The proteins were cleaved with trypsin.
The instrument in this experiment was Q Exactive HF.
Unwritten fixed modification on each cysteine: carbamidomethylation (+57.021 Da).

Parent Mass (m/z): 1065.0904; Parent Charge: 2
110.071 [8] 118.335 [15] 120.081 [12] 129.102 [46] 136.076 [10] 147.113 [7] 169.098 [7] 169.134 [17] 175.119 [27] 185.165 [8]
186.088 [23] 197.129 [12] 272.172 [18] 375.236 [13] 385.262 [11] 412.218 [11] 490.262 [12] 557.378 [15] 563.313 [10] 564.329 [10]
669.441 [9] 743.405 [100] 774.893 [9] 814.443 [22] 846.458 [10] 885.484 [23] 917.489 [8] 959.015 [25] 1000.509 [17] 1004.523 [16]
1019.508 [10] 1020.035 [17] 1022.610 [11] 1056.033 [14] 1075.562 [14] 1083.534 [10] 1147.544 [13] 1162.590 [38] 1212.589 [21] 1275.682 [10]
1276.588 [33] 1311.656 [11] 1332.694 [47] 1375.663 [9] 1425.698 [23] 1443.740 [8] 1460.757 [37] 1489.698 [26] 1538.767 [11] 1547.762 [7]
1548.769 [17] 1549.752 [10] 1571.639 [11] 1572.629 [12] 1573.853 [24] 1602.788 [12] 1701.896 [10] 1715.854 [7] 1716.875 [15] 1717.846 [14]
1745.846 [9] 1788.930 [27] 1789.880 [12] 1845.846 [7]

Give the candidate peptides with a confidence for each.
LVKSQLQGLSASAGLLEQMR
Confidence in the match: confident, 99%

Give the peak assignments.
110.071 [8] [none] 118.335 [15] [none] 120.081 [12] [none] 129.102 [46] [none] 136.076 [10] [none] 147.113 [7] [none] 169.098 [7] [none] 169.134 [17] [none] 175.119 [27] [y1] 185.165 [8] [a2]
186.088 [23] [none] 197.129 [12] [none] 272.172 [18] [none] 375.236 [13] [none] 385.262 [11] [none] 412.218 [11] [none] 490.262 [12] [none] 557.378 [15] [none] 563.313 [10] [none] 564.329 [10] [none]
669.441 [9] [b6] 743.405 [100] [none] 774.893 [9] [none] 814.443 [22] [none] 846.458 [10] [y7] 885.484 [23] [none] 917.489 [8] [y8] 959.015 [25] [y18²⁺] 1000.509 [17] [none] 1004.523 [16] [y9]
1019.508 [10] [none] 1020.035 [17] [none] 1022.610 [11] [none] 1056.033 [14] [none] 1075.562 [14] [y10] 1083.534 [10] [none] 1147.544 [13] [none] 1162.590 [38] [y11] 1212.589 [21] [none] 1275.682 [10] [y12]
1276.588 [33] [none] 1311.656 [11] [none] 1332.694 [47] [y13] 1375.663 [9] [none] 1425.698 [23] [none] 1443.740 [8] [y14-NH3] 1460.757 [37] [y14] 1489.698 [26] [none] 1538.767 [11] [none] 1547.762 [7] [none]
1548.769 [17] [none] 1549.752 [10] [none] 1571.639 [11] [none] 1572.629 [12] [none] 1573.853 [24] [y15] 1602.788 [12] [none] 1701.896 [10] [y16] 1715.854 [7] [none] 1716.875 [15] [none] 1717.846 [14] [none]
1745.846 [9] [none] 1788.930 [27] [y17] 1789.880 [12] [none] 1845.846 [7] [none]

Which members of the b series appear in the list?
b6.

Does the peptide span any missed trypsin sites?
Number missed: 1, directly after K3.

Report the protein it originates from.
Laminin subunit alpha-3 (LAMA3, Q16787), residues 1842 to 1861.

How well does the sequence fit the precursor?
The mass error is -0.6 ppm, as the calculated m/z is 1065.0910.